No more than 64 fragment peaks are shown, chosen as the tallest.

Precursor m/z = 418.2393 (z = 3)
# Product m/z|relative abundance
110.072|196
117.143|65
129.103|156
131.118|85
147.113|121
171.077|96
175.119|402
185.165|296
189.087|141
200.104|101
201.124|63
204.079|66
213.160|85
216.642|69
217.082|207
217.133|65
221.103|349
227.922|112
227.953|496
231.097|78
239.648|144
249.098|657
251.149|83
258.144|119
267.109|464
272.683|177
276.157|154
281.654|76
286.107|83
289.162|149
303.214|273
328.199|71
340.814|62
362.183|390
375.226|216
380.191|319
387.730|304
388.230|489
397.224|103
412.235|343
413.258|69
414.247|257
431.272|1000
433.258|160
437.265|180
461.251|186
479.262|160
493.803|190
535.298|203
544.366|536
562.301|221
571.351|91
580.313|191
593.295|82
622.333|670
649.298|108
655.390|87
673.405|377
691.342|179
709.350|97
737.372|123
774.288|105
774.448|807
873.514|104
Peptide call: EHLVTEIQKR
ID confidence: high, 99%
Formula: C54H93N17O17
Calculated mass: 1251.6935 Da
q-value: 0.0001
Measured neutral mass: 1251.696 Da
Residues whose order the peaks leave open: none
Interpreted peaks:
mz,ion
110.07,imm. H
175.12,y(1)
185.17,int. LV-CO
201.12,int. VT
213.16,int. LV
231.10,int. TE
249.10,b(2)-H2O
251.15,int. HL
267.11,b(2)
272.68,y(4)^2
281.65,b(5)-H2O^2
303.21,y(2)
328.20,y(5)-H2O^2
362.18,b(3)-H2O
375.23,y(9)^3
380.19,b(3)
387.73,y(6)^2
412.24,parent-H2O^3
414.25,y(3)-NH3
431.27,y(3)
437.27,y(7)^2
461.25,b(4)-H2O
479.26,b(4)
493.80,y(8)^2
544.37,y(4)
562.30,b(5)-H2O
580.31,b(5)
655.39,y(5)-H2O
673.41,y(5)
691.34,b(6)-H2O
709.35,b(6)
774.45,y(6)
873.51,y(7)

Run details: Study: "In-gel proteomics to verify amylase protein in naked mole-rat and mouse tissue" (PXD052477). Species in the dataset: Mus musculus and Heterocephalus glaber. Cleavage enzyme: trypsin. The instrument in this experiment was Orbitrap Exploris 480; ions were fragmented by HCD.